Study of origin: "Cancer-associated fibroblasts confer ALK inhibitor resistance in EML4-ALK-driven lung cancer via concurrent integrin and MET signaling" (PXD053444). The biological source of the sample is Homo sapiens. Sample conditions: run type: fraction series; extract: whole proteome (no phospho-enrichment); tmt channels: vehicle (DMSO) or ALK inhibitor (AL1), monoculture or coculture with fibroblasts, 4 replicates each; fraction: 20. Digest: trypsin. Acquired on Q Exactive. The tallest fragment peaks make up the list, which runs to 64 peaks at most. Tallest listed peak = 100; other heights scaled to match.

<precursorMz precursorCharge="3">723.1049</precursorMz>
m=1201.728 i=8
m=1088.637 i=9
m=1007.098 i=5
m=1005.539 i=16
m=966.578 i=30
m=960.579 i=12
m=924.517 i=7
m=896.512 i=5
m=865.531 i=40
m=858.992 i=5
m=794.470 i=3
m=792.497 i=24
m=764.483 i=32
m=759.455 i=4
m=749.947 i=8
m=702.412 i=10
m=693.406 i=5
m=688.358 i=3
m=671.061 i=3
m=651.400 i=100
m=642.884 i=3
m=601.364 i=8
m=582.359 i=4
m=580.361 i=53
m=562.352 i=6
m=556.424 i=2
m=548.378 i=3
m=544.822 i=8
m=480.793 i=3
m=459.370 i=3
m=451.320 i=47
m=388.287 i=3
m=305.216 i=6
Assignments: 451.320 is y(1) +K(+304.21), 580.361 is y(2) +E, 651.400 is y(3) +A, 764.483 is y(4) +L, 865.531 is y(5) +T, 966.578 is y(6) +T, 960.579 is b(6), 480.793 is b(6)++, 1088.637 is b(7) +Q, 544.822 is b(7)++, 1201.728 is b(8) +L, 601.364 is b(8)++, 702.412 is b(10)++ +TT, 794.470 is b(12)++ +LA, 858.992 is b(13)++ +E, 562.352 is y(2)-H2O, 642.884 is b(9)-H2O++, 693.406 is b(10)-H2O++, 749.947 is b(11)-H2O++, 305.216 is intact tag
Possible peptides:
1. (+304.21)-RGLSIEQLTTLAEK(+304.21) 0.99
PTMs: a TMTpro tag on the N-terminus and a TMTpro tag on K14
Chemical formula: C83[13C]14H169N21[15N]4O29
Precursor mass error: +2.7 ppm
Intensity explained: 83%
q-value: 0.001
Protein match: Signal transducer and activator of transcription 3 (STAT3, P40763)
Residues: 518-531
Species: Homo sapiens
Observed mass: 2166.293 Da